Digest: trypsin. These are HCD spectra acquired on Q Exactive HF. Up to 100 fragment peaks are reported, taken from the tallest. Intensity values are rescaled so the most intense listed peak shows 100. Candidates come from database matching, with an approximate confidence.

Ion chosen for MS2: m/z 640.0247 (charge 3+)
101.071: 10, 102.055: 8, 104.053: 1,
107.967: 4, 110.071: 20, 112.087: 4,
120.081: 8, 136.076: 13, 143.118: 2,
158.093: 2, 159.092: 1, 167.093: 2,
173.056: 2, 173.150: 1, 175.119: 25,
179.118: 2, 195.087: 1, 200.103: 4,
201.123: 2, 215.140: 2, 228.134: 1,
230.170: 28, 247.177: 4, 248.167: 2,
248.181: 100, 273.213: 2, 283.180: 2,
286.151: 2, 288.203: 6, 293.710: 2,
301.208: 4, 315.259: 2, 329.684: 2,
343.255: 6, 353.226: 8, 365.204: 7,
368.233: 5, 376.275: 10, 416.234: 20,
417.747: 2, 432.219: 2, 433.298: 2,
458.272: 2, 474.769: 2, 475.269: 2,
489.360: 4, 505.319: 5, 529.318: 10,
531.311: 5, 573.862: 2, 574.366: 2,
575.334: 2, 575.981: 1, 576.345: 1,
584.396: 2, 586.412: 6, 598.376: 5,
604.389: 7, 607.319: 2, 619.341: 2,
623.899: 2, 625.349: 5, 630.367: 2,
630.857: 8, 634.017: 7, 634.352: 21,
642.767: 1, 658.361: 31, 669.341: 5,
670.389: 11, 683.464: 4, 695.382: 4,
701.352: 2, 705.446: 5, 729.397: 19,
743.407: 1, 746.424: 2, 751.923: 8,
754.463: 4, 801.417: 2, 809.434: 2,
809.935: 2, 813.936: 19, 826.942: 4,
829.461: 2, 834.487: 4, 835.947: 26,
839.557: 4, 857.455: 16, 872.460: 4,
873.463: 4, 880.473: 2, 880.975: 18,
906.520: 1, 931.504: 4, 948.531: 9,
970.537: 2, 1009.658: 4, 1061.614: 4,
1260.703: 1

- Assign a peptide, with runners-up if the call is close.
    (+229.16)-ADLEAQVQSLK(+229.16)EE (confident)

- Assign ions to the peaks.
  101.071 immonium Q; 102.055 immonium E; 230.170 cleaved tag; 273.213 a1+; 301.208 b1+; 416.234 b2+; 417.747 y5++; 529.318 b3+; 531.311 y7++; 630.367 a4+; 630.857 y9++; 634.017 precursor-H2O+++; 634.352 y3+; 658.361 b4+; 695.382 y10++; 729.397 b5+; 743.407 y11-NH3++; 751.923 y11++; 809.434 y12++; 809.935 y12++ isotope; 829.461 a6+; 834.487 y5+; 857.455 b6+; 1061.614 y7+; 1260.703 y9+

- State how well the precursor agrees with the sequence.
  The expected m/z is 640.0226, making the error +3.2 ppm.

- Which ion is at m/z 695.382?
  At m/z 695.382: y10++, corresponding to the last 10 residues (EAQVQSLKEE), charge 2+.

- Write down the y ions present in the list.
  y3, y5, y7, y9, y10, y11 and y12.